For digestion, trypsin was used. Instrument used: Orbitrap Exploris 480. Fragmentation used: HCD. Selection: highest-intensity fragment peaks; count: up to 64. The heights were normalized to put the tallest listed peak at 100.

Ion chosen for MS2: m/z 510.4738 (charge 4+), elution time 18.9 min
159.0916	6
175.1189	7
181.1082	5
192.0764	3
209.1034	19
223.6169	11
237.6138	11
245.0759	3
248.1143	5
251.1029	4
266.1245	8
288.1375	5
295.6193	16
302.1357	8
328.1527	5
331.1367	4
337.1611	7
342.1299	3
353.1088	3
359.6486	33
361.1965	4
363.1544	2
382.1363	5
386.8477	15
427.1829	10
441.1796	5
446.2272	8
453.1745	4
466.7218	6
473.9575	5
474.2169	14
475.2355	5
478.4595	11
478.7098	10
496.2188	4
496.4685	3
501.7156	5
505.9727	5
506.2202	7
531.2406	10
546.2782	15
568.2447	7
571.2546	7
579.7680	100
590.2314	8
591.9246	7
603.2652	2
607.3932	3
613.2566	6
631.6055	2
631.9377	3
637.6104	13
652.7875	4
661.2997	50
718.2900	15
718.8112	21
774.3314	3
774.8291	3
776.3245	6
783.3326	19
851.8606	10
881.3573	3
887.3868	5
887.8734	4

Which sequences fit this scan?
GAHAHEDYPERDDANWR 99%

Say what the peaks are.
m/z 579.7680: y9^2
m/z 661.2997: y5
m/z 359.6486: b7^2
m/z 718.8112: y11^2
m/z 783.3326: y12^2
m/z 209.1034: internal AH
m/z 386.8477: y9^3
m/z 546.2782: y4
m/z 718.2900: b7
m/z 474.2169: b5
m/z 637.6104: y15^3
m/z 478.4595: y15^4
m/z 237.6138: b5^2
m/z 531.2406: y8^2
m/z 851.8606: y13^2
m/z 478.7098: y15^4 iso1
m/z 302.1357: b6^2
m/z 446.2272: a5
m/z 266.1245: b3
m/z 571.2546: y9-17^2
m/z 568.2447: y13^3
m/z 175.1189: y1
m/z 591.9246: y14^3
m/z 337.1611: b4
m/z 506.2202: prec-17^4
m/z 466.7218: y7^2
m/z 159.0916: imm(W)
m/z 613.2566: internal PERDD
m/z 776.3245: y6
m/z 475.2355: y3
m/z 181.1082: internal AH-28
m/z 248.1143: b3-18
m/z 505.9727: prec-18^4
m/z 382.1363: internal HED
m/z 441.1796: b8^2
m/z 887.3868: y14^2
m/z 496.2188: y16^4
m/z 361.1965: y2
m/z 453.1745: internal AHED
m/z 652.7875: y10-17^2
m/z 774.8291: y12-17^2
m/z 496.4685: y16^4 iso1
m/z 881.3573: b8
m/z 774.3314: y12-18^2
m/z 245.0759: internal ED
m/z 603.2652: b6